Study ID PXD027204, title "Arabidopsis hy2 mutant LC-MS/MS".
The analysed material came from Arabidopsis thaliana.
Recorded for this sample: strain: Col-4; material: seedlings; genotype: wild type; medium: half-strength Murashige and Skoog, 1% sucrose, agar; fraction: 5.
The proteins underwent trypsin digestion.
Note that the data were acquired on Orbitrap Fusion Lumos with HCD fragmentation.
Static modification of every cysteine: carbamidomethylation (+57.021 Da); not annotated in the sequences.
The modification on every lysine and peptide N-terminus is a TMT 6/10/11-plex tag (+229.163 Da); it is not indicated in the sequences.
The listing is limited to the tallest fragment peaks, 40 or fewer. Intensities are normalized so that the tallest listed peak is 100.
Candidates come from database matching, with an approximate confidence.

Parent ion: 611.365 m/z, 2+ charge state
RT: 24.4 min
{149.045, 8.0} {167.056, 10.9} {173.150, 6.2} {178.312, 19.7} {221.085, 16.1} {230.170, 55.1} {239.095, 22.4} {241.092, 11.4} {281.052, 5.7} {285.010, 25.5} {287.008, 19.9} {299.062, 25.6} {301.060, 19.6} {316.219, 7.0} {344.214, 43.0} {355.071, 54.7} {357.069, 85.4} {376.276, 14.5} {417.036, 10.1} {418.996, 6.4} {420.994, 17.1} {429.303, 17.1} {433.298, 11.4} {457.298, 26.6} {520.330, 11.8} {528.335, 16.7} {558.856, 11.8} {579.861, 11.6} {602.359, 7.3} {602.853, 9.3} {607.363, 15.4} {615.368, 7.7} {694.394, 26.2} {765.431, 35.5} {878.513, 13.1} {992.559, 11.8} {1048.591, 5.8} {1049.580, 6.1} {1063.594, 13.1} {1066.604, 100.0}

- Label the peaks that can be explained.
  376.276: y1; 433.298: y2; 520.330: y3; 607.363: y4; 694.394: y5; 765.431: y6; 878.513: y7; 344.214: b1; 457.298: b2; 528.335: b3; 615.368: b4; 316.219: a1; 429.303: a2; 602.359: parent-H2O++; 602.853: parent-NH3++; 230.170: whole tag

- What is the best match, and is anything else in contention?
  1) NIASSSGK: 99%